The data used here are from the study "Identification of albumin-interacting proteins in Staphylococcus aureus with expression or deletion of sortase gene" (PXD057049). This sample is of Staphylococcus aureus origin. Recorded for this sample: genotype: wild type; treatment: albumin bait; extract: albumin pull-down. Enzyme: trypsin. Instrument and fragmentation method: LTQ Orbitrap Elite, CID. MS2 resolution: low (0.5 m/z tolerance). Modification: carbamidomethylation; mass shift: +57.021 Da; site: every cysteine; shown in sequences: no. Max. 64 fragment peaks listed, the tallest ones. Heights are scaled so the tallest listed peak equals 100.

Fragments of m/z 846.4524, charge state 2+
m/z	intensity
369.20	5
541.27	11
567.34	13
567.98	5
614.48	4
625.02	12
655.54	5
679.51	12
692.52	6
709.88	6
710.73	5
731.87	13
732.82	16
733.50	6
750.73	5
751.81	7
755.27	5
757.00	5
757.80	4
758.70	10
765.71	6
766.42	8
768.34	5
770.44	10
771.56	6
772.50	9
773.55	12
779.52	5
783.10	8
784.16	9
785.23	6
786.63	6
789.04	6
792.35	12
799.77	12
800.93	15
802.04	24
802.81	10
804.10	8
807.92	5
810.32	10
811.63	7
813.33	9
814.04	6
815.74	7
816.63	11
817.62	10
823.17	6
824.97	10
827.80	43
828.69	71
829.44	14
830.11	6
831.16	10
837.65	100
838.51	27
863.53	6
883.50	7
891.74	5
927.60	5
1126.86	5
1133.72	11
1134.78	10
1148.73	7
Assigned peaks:
  679.51 y6
  792.35 y7 +L
  1133.72 y11
  567.34 y11++
  625.02 y12++ +D
  732.82 y14++ +SE
  541.27 b5-H2O
  784.16 b8-NH3
  773.55 b15++ or y15-H2O++
  837.65 p-H2O++
  785.23 b8-NH3 M+1
Interpretation: QVSEDGGQVLFVGTKK
Certainty: good
PTMs: none | Molecular formula: C74H122N20O25 | Precursor mass error: +0.7 ppm | Bonds covered: 5 of 15 | Organism: Staphylococcus aureus | Neutral mass: 1690.890 Da | Stretches of unproven order: Q1-V2, S3-E4, G6-V9, F11-K16